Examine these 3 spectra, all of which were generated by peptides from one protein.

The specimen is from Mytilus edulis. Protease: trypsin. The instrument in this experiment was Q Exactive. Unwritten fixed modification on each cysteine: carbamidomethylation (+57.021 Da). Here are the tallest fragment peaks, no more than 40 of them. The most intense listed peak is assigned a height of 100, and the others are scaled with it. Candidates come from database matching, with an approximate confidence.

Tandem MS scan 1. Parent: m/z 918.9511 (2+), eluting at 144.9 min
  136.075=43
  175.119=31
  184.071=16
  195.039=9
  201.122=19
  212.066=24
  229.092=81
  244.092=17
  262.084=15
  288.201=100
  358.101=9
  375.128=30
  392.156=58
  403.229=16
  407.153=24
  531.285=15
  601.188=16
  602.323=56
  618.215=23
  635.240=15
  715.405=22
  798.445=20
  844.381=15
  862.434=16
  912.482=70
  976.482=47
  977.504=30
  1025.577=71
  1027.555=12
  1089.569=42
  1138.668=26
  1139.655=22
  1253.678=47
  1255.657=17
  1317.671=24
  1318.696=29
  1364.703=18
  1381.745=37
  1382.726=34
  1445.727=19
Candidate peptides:
1. NNYQDIINM[+15.9949]IAQDIR	confident
Fragment matches:
| m/z | ion |
|---|---|
| 175.119 | y1 +R |
| 288.201 | y2 +I |
| 403.229 | y3 +D |
| 531.285 | y4 +Q |
| 602.323 | y5 +A |
| 715.405 | y6 +I |
| 862.434 | y7 +M[+15.9949] |
| 976.482 | y8 +N |
| 1089.569 | y9 +I |
| 1317.671 | y11 +DI |
| 1445.727 | y12 +Q |
| 229.092 | b2 +NN |
| 392.156 | b3 +Y |
| 635.240 | b5 +QD |
| 798.445 | y7-CH4SO |
| 912.482 | y8-CH4SO |
| 1253.678 | y11-CH4SO |
| 212.066 | b2-NH3 |
| 375.128 | b3-NH3 |
| 618.215 | b5-NH3 |
| 844.381 | b7-NH3 |
| 244.092 | internal QD |
| 262.084 | internal NM[+15.9949] |
| 407.153 | internal YQD |
| 136.075 | Y immonium |

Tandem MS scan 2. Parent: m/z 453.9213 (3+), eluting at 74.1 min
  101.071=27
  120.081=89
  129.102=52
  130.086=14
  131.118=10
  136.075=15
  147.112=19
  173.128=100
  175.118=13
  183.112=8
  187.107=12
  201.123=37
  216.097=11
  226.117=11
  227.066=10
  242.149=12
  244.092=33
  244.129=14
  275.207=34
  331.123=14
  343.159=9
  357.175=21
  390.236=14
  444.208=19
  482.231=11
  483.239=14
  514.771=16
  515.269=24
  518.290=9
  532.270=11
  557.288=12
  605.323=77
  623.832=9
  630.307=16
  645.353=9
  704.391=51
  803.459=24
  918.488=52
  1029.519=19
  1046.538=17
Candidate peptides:
1. ISLQDVVSQDKK	confident
Fragment matches:
| m/z | ion |
|---|---|
| 147.112 | y1 +K |
| 275.207 | y2 +K |
| 390.236 | y3 +D |
| 518.290 | y4 +Q |
| 605.323 | y5 +S |
| 704.391 | y6 +V |
| 803.459 | y7 +V |
| 918.488 | y8 +D |
| 1046.538 | y9 +Q |
| 623.832 | y11 2+ +SL |
| 201.123 | b2 +IS |
| 557.288 | b5 +LQD |
| 129.102 | y1-H2O |
| 130.086 | y1-NH3 |
| 187.107 | y3-NH3 2+ |
| 1029.519 | y9-NH3 |
| 514.771 | y9-H2O 2+ |
| 183.112 | b2-H2O |
| 173.128 | a2 |
| 216.097 | internal SQ |
| 242.149 | internal LQ |
| 244.092 | internal QD |
| 244.129 | internal DK |
| 331.123 | internal SQD |
| 343.159 | internal QDV |
| 357.175 | internal LQD |
| 444.208 | internal SLQD |
| 101.071 | Q immonium |

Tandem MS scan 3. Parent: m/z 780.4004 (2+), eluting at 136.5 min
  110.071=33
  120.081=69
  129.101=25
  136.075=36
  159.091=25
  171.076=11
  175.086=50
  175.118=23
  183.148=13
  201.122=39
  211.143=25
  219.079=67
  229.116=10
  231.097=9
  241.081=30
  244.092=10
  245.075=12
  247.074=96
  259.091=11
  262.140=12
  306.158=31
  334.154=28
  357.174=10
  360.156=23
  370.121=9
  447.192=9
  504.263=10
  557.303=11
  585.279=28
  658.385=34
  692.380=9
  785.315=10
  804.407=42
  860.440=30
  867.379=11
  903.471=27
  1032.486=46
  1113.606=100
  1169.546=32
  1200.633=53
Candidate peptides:
1. DMLSPLVNSVIEDK	confident
Fragment matches:
| m/z | ion |
|---|---|
| 262.140 | y2 +DK |
| 504.263 | y4 +IE |
| 804.407 | y7 +NSV |
| 903.471 | y8 +V |
| 1113.606 | y10 +PL |
| 557.303 | y10 2+ |
| 1200.633 | y11 +S |
| 247.074 | b2 +DM |
| 360.156 | b3 +L |
| 447.192 | b4 +S |
| 129.101 | y1-H2O |
| 219.079 | a2 |

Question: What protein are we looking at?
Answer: Ras GTPase-activating-like protein IQGAP1,Ras GTPase-activating-like protein IQGAP3,Ras GTPase-activating-like protein IQGAP2 (MEDL_30399, A0A8S3S8P5).

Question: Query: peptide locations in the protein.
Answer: ISLQDVVSQDKK (716-727), DMLSPLVNSVIEDK (853-866), NNYQDIINMIAQDIR (1247-1261).

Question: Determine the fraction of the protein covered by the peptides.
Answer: 41/1441 residues (3%).